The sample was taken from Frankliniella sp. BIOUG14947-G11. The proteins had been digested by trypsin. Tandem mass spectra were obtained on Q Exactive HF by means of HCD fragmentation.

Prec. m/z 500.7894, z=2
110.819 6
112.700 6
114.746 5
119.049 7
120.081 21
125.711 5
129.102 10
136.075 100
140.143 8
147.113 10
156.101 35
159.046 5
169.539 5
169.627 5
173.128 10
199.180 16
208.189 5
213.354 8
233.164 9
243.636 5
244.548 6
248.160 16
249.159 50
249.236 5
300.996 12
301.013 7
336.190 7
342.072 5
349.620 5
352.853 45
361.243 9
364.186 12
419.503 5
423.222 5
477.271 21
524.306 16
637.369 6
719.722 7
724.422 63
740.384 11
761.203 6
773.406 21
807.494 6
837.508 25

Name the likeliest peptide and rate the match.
{"YLK[+72.0211]YLTK": "90%"}

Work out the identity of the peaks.
imm Y	136.075
y5	724.422
a2	249.159
y6	837.508
b3	477.271
y2	248.160
y4	524.306
int(K[+72.0211]Y)	364.186
y1	147.113
y1-H2O	129.102
y3	361.243
int(K[+72.0211]Y-CO)	336.190

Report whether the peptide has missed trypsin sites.
Missed sites: 0.

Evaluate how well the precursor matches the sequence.
Taking 500.7893 as the calculated m/z, the error equals +0.2 ppm.

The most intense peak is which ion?
Assignment for m/z 136.075: imm Y, i.e. the immonium ion of tyrosine.